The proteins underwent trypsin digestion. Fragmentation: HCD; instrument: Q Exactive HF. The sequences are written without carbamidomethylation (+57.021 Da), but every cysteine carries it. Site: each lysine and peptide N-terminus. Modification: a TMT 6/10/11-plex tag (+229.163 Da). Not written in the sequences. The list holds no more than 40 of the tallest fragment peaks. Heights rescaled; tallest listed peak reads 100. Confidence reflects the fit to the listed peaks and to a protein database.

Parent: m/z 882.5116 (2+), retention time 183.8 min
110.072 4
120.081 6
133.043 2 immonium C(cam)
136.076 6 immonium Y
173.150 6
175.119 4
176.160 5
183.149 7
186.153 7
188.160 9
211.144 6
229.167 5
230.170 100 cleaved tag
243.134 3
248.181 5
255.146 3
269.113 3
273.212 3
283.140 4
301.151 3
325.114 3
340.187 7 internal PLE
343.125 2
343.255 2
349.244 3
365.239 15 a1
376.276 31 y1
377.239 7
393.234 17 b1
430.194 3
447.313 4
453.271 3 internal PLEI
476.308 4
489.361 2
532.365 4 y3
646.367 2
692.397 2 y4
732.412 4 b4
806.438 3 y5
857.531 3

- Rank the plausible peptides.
  YPLEIINCGVK
Assignment confidence: secure